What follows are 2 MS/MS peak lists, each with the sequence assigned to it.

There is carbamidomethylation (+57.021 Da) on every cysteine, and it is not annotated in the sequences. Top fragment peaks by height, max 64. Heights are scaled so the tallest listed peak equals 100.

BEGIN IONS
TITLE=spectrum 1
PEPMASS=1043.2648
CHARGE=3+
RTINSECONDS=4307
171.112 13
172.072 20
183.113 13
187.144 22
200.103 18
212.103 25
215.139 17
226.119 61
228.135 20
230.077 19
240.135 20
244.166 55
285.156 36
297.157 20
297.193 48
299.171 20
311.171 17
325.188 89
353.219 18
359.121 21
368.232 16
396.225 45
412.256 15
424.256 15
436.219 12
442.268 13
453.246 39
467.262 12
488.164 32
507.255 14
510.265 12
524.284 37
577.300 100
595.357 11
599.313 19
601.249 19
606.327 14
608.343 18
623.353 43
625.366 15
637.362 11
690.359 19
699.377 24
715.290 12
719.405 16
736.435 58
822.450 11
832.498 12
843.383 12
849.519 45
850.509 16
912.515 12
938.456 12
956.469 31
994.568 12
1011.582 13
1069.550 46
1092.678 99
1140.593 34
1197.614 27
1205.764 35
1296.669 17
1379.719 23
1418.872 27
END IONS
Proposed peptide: NDEELNKLLAGVTIAQGGVLPNIQAVLLPK
Probability: 0.99
Annotated peaks: 228.135 (internal AGV), 230.077 (b2), 244.166 (y2), 299.171 (internal QAV), 325.188 (internal LPN), 359.121 (b3), 412.256 (internal IQAV), 424.256 (internal VLPN), 453.246 (internal PNIQ), 488.164 (b4), 524.284 (internal PNIQA), 599.313 (b11^2+), 601.249 (b5), 623.353 (internal PNIQAV), 690.359 (b13-H2O^2+), 699.377 (b13^2+), 715.290 (b6), 843.383 (b7), 938.456 (b8-H2O), 956.469 (b8), 1069.550 (b9), 1092.678 (y10), 1140.593 (b10), 1197.614 (b11), 1205.764 (y11), 1296.669 (b12), 1379.719 (b13-H2O), 1418.872 (y14)

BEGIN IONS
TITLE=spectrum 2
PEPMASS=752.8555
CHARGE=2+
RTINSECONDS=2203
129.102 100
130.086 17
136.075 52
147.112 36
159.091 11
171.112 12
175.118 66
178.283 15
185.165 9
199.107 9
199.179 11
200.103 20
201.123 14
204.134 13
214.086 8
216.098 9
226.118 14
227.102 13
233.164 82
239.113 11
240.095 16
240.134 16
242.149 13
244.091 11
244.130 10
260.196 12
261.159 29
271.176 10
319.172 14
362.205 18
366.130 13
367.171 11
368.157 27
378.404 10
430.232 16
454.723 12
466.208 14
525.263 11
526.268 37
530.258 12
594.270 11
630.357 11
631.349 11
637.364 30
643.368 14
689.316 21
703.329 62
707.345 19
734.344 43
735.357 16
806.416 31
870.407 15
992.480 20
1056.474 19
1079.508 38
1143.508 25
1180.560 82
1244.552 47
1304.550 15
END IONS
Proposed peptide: FITSGEYIQM(ox)SGR
Probability: 0.90
Annotated peaks: 136.075 (Y immonium), 175.118 (y1), 233.164 (a2), 261.159 (b2), 319.172 (y3), 362.205 (b3), 466.208 (y4), 594.270 (y5), 707.345 (y6), 806.416 (y7-CH4SO), 870.407 (y7), 992.480 (y9-CH4SO), 1056.474 (y9), 1079.508 (y10-CH4SO), 1143.508 (y10), 1180.560 (y11-CH4SO), 1244.552 (y11)

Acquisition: Metaproteomic survey of the coral holobiont in nine reef-building coral species sampled as apparently healthy colonies or colonies with Stony Coral Tissue Loss Disease (SCTLD), to find molecular traits of disease progression shared across species. The runs here cover six species. Sample conditions: organism: Dichocoenia stokesii; material: coral nubbin (tissue with skeleton). enzyme=trypsin. The peptides were measured on Orbitrap Fusion Lumos.